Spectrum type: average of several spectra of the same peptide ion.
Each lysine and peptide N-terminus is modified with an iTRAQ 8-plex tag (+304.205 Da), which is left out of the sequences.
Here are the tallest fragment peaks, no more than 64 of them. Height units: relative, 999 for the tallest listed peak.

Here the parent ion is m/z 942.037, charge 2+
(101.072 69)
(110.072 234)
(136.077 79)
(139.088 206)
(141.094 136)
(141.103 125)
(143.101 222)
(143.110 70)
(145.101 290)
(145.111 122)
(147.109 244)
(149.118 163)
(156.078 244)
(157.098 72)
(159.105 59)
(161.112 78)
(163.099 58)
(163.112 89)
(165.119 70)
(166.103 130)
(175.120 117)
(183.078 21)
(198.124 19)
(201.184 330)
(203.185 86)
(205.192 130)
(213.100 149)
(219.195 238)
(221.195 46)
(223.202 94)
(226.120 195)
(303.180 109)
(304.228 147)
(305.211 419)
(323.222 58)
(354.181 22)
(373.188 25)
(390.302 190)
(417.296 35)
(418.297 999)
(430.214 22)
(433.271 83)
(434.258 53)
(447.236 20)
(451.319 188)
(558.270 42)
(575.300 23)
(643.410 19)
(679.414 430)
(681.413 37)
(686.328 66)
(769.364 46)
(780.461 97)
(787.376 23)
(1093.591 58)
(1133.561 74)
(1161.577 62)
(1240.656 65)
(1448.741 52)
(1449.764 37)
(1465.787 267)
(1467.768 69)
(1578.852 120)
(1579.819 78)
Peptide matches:
  IPQFGQQTPMK	very high, 99%
Chemical formula: C71[13C]14H139N21[15N]2O22S
Calculated monoisotopic mass: 1882.0596 Da
Source protein: Uncharacterized oxidoreductase YghA (yghA, P0AG84)
Position in protein: 247-257
Species: Escherichia coli
Peak labels:
(101.072 69) Imm-Q
(110.072 234) unknown
(136.077 79) unknown
(139.088 206) unknown
(141.094 136) unknown
(141.103 125) unknown
(143.101 222) unknown
(143.110 70) unknown
(145.101 290) unknown
(145.111 122) unknown
(147.109 244) unknown
(149.118 163) unknown
(156.078 244) unknown
(157.098 72) unknown
(159.105 59) unknown
(161.112 78) unknown
(163.099 58) unknown
(163.112 89) unknown
(165.119 70) unknown
(166.103 130) unknown
(175.120 117) unknown
(183.078 21) unknown
(198.124 19) unknown
(201.184 330) unknown
(203.185 86) unknown
(205.192 130) unknown
(213.100 149) unknown
(219.195 238) unknown
(221.195 46) unknown
(223.202 94) unknown
(226.120 195) unknown
(303.180 109) unknown
(304.228 147) unknown
(305.211 419) cleaved tag
(323.222 58) unknown
(354.181 22) unknown
(373.188 25) PQF internal
(390.302 190) a1
(417.296 35) unknown
(418.297 999) b1
(430.214 22) PQFG internal
(433.271 83) unknown
(434.258 53) unknown
(447.236 20) unknown
(451.319 188) y1
(558.270 42) PQFGQ internal
(575.300 23) unknown
(643.410 19) b3
(679.414 430) y3
(681.413 37) unknown
(686.328 66) PQFGQQ internal
(769.364 46) unknown
(780.461 97) y4
(787.376 23) unknown
(1093.591 58) y7
(1133.561 74) unknown
(1161.577 62) unknown
(1240.656 65) y8
(1448.741 52) y10-NH3
(1449.764 37) y10-NH3+i
(1465.787 267) y10
(1467.768 69) unknown
(1578.852 120) unknown
(1579.819 78) unknown

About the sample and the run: Sample source (organism): Escherichia coli. Fragmentation: HCD.